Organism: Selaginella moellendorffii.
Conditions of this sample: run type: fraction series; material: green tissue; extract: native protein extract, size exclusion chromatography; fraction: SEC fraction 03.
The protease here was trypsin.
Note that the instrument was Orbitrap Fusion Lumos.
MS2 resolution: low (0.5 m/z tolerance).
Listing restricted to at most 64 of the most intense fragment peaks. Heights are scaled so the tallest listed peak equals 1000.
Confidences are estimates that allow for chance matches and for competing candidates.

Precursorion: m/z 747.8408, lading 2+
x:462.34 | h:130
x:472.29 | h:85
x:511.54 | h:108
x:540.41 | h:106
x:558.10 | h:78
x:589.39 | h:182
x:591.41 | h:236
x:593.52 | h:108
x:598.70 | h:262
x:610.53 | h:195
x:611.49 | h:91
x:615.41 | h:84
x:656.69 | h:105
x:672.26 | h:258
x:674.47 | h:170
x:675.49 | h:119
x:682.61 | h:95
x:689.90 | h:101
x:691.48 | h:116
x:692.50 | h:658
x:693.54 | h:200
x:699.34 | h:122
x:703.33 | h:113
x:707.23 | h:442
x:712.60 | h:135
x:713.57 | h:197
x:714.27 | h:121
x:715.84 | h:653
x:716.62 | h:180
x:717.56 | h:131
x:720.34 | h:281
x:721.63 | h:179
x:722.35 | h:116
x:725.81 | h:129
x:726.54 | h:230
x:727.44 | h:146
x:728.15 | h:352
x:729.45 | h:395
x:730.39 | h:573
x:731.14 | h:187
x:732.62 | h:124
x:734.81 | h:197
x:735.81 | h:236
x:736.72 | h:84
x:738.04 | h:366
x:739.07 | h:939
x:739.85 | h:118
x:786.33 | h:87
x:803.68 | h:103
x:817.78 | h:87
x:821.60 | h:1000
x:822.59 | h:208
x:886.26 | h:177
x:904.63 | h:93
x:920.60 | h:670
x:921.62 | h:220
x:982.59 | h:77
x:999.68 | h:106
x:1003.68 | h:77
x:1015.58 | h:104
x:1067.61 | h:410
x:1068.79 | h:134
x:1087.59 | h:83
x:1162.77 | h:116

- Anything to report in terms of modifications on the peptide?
  Yes. To be listed: oxidation on M5.

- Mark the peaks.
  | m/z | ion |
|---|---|
| 462.34 | y4 |
| 591.41 | y5 |
| 692.50 | y6 |
| 821.60 | y7 |
| 920.60 | y8 |
| 1067.61 | y9 |
| 691.48 | y12++ |
| 674.47 | b6 |
| 904.63 | b8 |
| 1015.58 | b9-H2O |
| 739.07 | p-H2O++ |
| 693.54 | y6 isotope |
| 822.59 | y7 isotope |
| 921.62 | y8 isotope |
| 1068.79 | y9 isotope |

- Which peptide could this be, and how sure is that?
  LGEQM[+15.9949]VETEEGTR
Match confidence: very high, 99%

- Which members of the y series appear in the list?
  y4, y5, y6, y7, y8, y9 and y12.

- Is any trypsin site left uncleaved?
  The peptide contains none.